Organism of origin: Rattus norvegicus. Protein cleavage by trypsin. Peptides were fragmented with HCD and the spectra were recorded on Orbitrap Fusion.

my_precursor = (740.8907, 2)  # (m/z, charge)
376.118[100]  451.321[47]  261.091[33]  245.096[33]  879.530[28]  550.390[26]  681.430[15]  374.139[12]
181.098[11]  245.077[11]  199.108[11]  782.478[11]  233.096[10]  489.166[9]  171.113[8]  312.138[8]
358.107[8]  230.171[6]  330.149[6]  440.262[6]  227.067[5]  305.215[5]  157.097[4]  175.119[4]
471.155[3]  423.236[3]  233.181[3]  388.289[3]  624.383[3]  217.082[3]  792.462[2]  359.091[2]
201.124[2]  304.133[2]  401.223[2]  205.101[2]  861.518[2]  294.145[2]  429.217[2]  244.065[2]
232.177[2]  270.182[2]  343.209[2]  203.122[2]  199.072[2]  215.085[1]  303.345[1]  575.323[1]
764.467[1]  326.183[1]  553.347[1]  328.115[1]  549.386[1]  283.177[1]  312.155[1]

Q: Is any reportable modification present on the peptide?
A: Yes, this peptide has acetylation on the N-terminus and a TMTpro tag on K10.

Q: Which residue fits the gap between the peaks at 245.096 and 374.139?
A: Subtraction gives 129.043, which matches the residue mass of glutamate (E) (129.043).

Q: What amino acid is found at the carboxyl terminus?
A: Lysine, K.

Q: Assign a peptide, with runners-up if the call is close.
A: (ac)-AMEDIPTMVK(tmtpro)
Estimated confidence: secure, 99%
Could also be: nothing close

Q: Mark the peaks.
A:
171.11 int. PT-CO
181.10 int. PT-H2O
199.11 int. PT
205.10 int. TM-CO
215.09 int. TM-H2O
217.08 int. ED-CO
227.07 int. ED-H2O
233.10 int. TM
245.08 int. ED
245.10 b_2
261.09 int. ME
305.22 cleaved tag
312.14 int. PTM-H2O
330.15 int. PTM
358.11 int. MED-H2O
374.14 b_3
376.12 int. MED
429.22 int. PTMV
451.32 y_1
471.16 b_4-H2O
489.17 b_4
550.39 y_2
681.43 y_3
764.47 y_4-H2O
782.48 y_4
861.52 y_5-H2O
879.53 y_5

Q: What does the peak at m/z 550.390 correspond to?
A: Identity of m/z 550.390: y_2 - the last 2 residues (VK), charge 1+.

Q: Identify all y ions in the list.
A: y1, y2, y3, y4 and y5.

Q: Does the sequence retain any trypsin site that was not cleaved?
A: Count: 0.